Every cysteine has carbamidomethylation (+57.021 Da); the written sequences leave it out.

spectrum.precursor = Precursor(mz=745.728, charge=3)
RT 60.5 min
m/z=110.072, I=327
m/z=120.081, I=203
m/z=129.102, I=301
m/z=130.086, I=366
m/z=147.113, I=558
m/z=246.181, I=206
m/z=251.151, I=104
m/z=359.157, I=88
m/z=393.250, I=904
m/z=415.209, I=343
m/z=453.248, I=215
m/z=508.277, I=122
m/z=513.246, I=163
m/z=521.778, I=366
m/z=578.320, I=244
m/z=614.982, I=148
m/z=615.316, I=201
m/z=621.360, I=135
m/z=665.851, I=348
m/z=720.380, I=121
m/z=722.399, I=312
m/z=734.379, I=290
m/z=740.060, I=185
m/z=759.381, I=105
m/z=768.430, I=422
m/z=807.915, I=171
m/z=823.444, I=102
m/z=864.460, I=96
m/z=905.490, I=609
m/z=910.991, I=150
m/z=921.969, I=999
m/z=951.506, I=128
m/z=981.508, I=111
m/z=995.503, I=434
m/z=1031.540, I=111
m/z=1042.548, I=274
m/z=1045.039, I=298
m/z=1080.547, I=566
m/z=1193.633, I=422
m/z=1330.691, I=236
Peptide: (pyro)-QFRPPITQEIHHFLDFVK (99%)
Chemical formula: C107H155N27O26 | Source protein: Transformation/transcription domain-associated protein (TRRAP, Q9Y4A5) | Residues: 142-159
Identified fragments: y1 +K (147.113), y2 +V (246.181), y3 +F (393.250), y4 +D (508.277), y5 +L (621.360), y6 +F (768.430), y7 +H (905.490), y7 2+ (453.248), y8 +H (1042.548), y8 2+ (521.778), y9 2+ +I (578.320), y15 2+ (910.991), b3 +(pyro)-QFR (415.209), b6 +PPI (722.399), b7 +T (823.444), b8 +Q (951.506), b9 +E (1080.547), b10 +I (1193.633), b11 +H (1330.691), b11 2+ (665.851), b12 2+ +H (734.379), b13 2+ +F (807.915), b14 2+ +L (864.460), b15 2+ +D (921.969), b16 2+ +F (995.503), b17 2+ +V (1045.039), y1-H2O (129.102), y1-NH3 (130.086), precursor-NH3 3+ (740.060), internal-IH (251.151), internal-TQE (359.157), internal-HFLD (513.246), Imm-H (110.072), Imm-F (120.081)

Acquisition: The sample originates from Homo sapiens. Digestion enzyme: trypsin. The spectra were recorded with HCD fragmentation.